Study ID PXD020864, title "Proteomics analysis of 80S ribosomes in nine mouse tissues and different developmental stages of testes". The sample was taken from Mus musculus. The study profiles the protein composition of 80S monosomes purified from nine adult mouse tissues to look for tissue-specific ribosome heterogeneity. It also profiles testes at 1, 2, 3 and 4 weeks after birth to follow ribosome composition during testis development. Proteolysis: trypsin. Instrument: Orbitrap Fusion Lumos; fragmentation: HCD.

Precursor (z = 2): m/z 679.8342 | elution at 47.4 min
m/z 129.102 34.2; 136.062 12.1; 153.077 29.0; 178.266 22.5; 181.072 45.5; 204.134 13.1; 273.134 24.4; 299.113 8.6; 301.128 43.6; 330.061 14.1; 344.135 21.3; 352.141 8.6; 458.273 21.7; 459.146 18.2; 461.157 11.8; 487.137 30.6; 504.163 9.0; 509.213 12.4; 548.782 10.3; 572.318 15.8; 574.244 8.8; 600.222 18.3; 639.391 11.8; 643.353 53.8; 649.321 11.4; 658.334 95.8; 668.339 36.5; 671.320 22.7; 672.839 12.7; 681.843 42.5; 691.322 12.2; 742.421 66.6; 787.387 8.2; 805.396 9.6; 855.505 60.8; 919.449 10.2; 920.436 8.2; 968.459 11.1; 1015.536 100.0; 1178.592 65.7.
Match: (carb)-HYC(cam)IVANPVSR
Match confidence: 90%
Modifications: carbamylation on the N-terminus and carbamidomethylation on C3; Formula: C58H91N19O17S; Precursor error: -1.7 ppm; Bonds covered: 7 of 10; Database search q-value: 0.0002; Protein match: Major vault protein (Mvp, Q9EQK5); Stretches of unproven order: P8-R11
Annotated peaks: 458.273: y4, 572.318: y5, 643.353: y6, 742.421: y7, 855.505: y8, 1015.536: y9, 1178.592: y10, 181.072: b1, 344.135: b2, 504.163: b3, 153.077: a1, 671.320: precursor-17^2